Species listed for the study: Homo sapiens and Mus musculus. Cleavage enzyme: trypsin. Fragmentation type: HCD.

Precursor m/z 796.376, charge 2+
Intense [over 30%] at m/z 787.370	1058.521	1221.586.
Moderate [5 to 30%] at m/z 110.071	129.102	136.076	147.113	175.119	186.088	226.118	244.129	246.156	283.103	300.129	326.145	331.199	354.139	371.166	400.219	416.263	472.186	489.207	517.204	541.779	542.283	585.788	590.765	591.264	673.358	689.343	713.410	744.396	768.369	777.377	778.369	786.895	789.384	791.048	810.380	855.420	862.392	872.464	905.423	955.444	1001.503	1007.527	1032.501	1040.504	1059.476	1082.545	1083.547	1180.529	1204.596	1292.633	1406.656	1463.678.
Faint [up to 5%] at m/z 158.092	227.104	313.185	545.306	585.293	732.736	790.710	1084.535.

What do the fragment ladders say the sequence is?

Given a precursor m/z of 796.376 and a charge of 2+, the neutral mass equals 1590.737 Da.

Here is the y series, read from the C-terminus and starting from water plus a proton (19.018):
y1 175.119: +156.101 = R
y2 246.156: +71.037 = A
y4 416.263: +170.107 = a gap that fits A + V, or G + L/I (order open)
y5 545.306: +129.043 = E
y6 673.358: +128.052 = Q
y7 744.396: +71.038 = A
y8 872.464: +128.068 = Q
y9 1001.503: +129.039 = E
y10 1058.521: +57.018 = G
y11 1221.586: +163.065 = Y
y12 1292.633: +71.047 = A
y13 1406.656: +114.023 = N
y14 1463.678: +57.022 = G
What is left from the last y ion to MH+: 128.07 = Q

Take a proton (1.007) as the start and read the b series from the N-terminus:
b2 186.088: +185.081 = a gap that fits A + N, or G + Q (order open)
b3 300.129: +114.041 = N
b4 371.166: +71.037 = A

Result: QGNAYGEQAQE[170.107]AR, incomplete where a mass is shown.

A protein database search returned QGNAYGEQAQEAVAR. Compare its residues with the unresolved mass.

AV weighs 170.106, for the gap of 170.107.
Calculated mass 1590.739 Da; observed 1590.737 Da.

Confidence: near certain
Peak annotations: y(1) at 175.12 | y(2) at 246.16 | y(4) at 416.26 | y(5) at 545.31 | y(6) at 673.36 | y(7) at 744.40 | y(8) at 872.46 | y(9) at 1001.50 | y(10) at 1058.52 | y(11) at 1221.59 | y(12) at 1292.63 | y(13) at 1406.66 | y(14) at 1463.68 | b(2) at 186.09 | b(3) at 300.13 | b(4) at 371.17 | y(8)-NH3 at 855.42 | y(10)-H2O at 1040.50 | b(3)-NH3 at 283.10 | b(4)-NH3 at 354.14 | b(5)-NH3 at 517.20 | a(2) at 158.09 | prec-H2O 2+ at 787.37 | Imm-Y at 136.08